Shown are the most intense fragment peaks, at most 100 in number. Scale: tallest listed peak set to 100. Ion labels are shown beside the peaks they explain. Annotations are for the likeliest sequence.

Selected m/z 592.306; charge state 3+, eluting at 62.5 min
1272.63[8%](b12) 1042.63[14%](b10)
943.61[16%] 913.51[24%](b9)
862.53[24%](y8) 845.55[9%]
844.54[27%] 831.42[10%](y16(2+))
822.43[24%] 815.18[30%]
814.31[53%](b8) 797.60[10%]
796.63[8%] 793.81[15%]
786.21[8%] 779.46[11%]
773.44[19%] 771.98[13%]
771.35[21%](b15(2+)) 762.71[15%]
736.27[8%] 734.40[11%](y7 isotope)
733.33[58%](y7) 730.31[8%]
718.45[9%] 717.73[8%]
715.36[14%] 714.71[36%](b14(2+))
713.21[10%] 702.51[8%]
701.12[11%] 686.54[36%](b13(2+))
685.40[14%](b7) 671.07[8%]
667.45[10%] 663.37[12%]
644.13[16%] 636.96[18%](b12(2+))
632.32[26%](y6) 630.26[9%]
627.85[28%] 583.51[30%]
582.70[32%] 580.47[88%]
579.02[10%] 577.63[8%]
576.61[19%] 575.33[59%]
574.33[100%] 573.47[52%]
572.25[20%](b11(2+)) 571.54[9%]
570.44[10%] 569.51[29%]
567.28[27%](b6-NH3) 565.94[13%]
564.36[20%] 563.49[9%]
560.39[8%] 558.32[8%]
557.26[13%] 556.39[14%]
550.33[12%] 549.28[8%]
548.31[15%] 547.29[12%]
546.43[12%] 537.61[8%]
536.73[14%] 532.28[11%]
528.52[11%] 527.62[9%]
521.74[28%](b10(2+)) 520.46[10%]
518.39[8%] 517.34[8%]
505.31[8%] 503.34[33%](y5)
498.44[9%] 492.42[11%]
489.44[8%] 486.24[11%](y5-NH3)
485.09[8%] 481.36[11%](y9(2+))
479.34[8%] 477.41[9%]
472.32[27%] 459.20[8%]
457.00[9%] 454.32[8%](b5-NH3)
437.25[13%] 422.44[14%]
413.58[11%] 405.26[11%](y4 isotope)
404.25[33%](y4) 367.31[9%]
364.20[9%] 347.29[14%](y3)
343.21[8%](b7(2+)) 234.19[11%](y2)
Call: LGDANLTEVETEVGLSK
Conf.: 99%
Bond coverage: 10 of 16 | Source protein: IclR family transcriptional regulator (JK351_18275, A0A8T5C5C4) | Residues: 25-41 | Taxon: Haloferax volcanii | Residues whose order the peaks leave open: G2-T7, S16-K17

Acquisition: The sample derives from Haloferax volcanii. Sample conditions: strain: H66; genotype: wild type; material: cells; extract: cytosolic fraction; medium: Hv-Ca medium with uracil; time: exponential phase (OD650 0.6-0.74). The proteins underwent trypsin digestion. Instrument: LTQ Orbitrap Velos; fragmentation: CID. Fragments were measured at unit resolution, so match them within 0.5 m/z.